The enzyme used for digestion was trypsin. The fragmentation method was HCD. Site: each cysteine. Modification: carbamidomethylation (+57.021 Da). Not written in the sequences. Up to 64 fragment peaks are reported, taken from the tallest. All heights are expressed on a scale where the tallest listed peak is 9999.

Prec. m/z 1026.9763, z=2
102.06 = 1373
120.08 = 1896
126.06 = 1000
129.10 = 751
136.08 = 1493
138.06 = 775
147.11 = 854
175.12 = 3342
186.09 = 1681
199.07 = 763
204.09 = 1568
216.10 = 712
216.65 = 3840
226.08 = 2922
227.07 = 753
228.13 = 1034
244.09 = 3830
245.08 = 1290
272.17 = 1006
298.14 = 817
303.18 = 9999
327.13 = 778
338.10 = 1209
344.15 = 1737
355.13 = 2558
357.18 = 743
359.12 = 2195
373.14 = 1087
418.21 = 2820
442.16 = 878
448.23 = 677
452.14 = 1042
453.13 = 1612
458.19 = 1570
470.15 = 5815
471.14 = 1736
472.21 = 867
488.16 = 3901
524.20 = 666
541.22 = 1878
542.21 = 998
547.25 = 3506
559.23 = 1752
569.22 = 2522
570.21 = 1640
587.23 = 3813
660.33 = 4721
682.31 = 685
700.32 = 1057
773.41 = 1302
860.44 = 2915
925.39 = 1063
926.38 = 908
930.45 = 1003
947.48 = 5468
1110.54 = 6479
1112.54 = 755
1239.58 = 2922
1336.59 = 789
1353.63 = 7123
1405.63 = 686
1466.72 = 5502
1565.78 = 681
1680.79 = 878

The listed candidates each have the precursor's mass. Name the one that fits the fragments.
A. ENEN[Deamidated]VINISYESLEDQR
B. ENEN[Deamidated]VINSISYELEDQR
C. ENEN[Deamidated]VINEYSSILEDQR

Option C. Matching b and y ions: 15 for A, 15 for B and 18 for C.

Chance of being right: 0.99
Annotated peaks: 102.06 a1+, 136.08 immonium Y, 175.12 y1+, 216.10 a2+, 226.08 b2-H2O+, 227.07 b2-NH3+, 228.13 internal-IN, 244.09 b2+, 245.08 internal-EN[Deamidated], 303.18 y2+, 344.15 internal-EN[Deamidated]V, 355.13 b3-H2O+, 357.18 internal-INE, 359.12 internal-NEN[Deamidated], 373.14 b3+, 418.21 y3+, 458.19 internal-NEN[Deamidated]V, 470.15 b4-H2O+, 488.16 b4+, 547.25 y4+, 559.23 a5+, 569.22 b5-H2O+, 570.21 b5-NH3+, 587.23 b5+, 660.33 y5+, 682.31 b6-H2O+, 700.32 b6+, 773.41 y6+, 860.44 y7+, 925.39 b8-H2O+, 926.38 b8-NH3+, 930.45 y8-NH3+, 947.48 y8+, 1110.54 y9+, 1239.58 y10+, 1353.63 y11+, 1466.72 y12+, 1565.78 y13+